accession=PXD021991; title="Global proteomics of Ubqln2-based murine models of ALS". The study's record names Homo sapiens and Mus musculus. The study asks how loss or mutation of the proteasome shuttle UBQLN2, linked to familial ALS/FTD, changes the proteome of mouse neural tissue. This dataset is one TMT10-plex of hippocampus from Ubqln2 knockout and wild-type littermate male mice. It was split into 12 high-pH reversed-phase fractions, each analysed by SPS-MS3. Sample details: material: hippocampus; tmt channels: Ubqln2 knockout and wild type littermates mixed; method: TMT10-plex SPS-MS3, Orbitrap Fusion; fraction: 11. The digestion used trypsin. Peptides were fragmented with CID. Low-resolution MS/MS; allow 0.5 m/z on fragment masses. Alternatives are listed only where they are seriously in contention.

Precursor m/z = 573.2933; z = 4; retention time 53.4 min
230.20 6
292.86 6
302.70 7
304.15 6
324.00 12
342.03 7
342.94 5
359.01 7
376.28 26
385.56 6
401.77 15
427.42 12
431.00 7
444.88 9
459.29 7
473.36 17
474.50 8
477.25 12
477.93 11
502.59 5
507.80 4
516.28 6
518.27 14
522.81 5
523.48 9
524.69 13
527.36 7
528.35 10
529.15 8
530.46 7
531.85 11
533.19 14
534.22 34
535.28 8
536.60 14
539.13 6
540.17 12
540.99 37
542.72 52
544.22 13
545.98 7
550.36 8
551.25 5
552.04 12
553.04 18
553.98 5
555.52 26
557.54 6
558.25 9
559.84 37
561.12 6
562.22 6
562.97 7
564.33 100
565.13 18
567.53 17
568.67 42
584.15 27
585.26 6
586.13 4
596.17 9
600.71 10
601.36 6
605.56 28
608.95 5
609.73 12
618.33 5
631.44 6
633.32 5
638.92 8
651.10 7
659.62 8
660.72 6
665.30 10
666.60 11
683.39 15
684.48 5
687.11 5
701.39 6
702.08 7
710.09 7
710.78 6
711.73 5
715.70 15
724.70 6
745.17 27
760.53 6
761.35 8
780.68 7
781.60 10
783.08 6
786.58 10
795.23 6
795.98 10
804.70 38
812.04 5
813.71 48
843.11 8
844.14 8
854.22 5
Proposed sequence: [+229.1629]-EPQVSTTTHYN[+0.9840]HMGTK[+229.1629]
Posterior probability: 95%
Molecular formula: C93[13C]8H158N24[15N]2O32S; Calculated monoisotopic mass: 2289.1465 Da; Share of listed intensity explained: 32%; From protein: Receptor-type tyrosine-protein phosphatase zeta (Ptprz1, B9EKR1); Position in protein: 458-473; Organism: Mus musculus; Neutral mass: 2289.144 Da; Residues whose order the peaks leave open: E1-Q3, S5-H9, Y10-N11
Fragment annotation:
376.28,y1
401.77,y5^2+
477.25,y2
534.22,y3
535.28,y3 isotope
540.99,y7^2+
542.72,b12^3+
568.67,prec-H2O^4+
584.15,b3
585.26,b3 isotope
665.30,y4
683.39,b4
684.48,b4 isotope
745.17,b11^2+
804.70,y12^2+
813.71,b12^2+